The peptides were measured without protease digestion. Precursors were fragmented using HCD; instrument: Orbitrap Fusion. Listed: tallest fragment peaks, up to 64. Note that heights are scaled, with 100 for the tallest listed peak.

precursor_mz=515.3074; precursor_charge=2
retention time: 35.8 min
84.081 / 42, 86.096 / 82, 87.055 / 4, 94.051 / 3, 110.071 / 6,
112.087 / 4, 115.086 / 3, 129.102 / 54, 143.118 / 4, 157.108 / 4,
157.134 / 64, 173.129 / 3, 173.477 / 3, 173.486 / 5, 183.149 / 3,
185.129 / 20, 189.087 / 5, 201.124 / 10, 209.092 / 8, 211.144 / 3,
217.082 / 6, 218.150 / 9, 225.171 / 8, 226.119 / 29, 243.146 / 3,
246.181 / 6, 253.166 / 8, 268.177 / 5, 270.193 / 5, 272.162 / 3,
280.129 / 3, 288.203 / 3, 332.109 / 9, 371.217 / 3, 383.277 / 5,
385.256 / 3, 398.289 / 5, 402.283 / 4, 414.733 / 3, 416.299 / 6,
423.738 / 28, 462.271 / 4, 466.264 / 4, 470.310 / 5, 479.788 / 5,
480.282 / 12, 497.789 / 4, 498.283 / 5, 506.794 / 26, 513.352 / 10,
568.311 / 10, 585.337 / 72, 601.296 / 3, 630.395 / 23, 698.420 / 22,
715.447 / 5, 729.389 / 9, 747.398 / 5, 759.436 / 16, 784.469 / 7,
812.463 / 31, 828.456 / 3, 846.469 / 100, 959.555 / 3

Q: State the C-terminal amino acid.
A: That is alanine (A).

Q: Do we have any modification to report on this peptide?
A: No reportable modification.

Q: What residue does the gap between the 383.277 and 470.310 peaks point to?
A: gap=87.033; residue=serine (S); residue mass=87.032

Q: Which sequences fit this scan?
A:
- RLISDINKA (prob. 99%)

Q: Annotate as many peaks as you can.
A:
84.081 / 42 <imm K-NH3>, 86.096 / 82 <imm L/I>, 87.055 / 4 <imm N>, 94.051 / 3 <?>, 110.071 / 6 <?>,
112.087 / 4 <imm R-NH3>, 115.086 / 3 <?>, 129.102 / 54 <?>, 143.118 / 4 <?>, 157.108 / 4 <?>,
157.134 / 64 <?>, 173.129 / 3 <?>, 173.477 / 3 <?>, 173.486 / 5 <?>, 183.149 / 3 <?>,
185.129 / 20 <?>, 189.087 / 5 <?>, 201.124 / 10 <y2-NH3+>, 209.092 / 8 <?>, 211.144 / 3 <?>,
217.082 / 6 <?>, 218.150 / 9 <y2+>, 225.171 / 8 <?>, 226.119 / 29 <?>, 243.146 / 3 <?>,
246.181 / 6 <?>, 253.166 / 8 <b2-NH3+>, 268.177 / 5 <?>, 270.193 / 5 <b2+>, 272.162 / 3 <?>,
280.129 / 3 <?>, 288.203 / 3 <?>, 332.109 / 9 <?>, 371.217 / 3 <?>, 383.277 / 5 <b3+>,
385.256 / 3 <?>, 398.289 / 5 <?>, 402.283 / 4 <?>, 414.733 / 3 <?>, 416.299 / 6 <?>,
423.738 / 28 <?>, 462.271 / 4 <b8-NH3++>, 466.264 / 4 <?>, 470.310 / 5 <b4+>, 479.788 / 5 <?>,
480.282 / 12 <?>, 497.789 / 4 <?>, 498.283 / 5 <?>, 506.794 / 26 <parent-NH3++>, 513.352 / 10 <?>,
568.311 / 10 <b5-NH3+>, 585.337 / 72 <b5+>, 601.296 / 3 <?>, 630.395 / 23 <?>, 698.420 / 22 <b6+>,
715.447 / 5 <?>, 729.389 / 9 <?>, 747.398 / 5 <?>, 759.436 / 16 <?>, 784.469 / 7 <a7+>,
812.463 / 31 <b7+>, 828.456 / 3 <?>, 846.469 / 100 <?>, 959.555 / 3 <?>

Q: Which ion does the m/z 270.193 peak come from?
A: Ion: b2+. m/z: 270.193. Corresponds to the first 2 residues (RL), charge 1+.

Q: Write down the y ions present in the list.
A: y2.

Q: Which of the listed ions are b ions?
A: b2, b3, b4, b5, b6 and b7.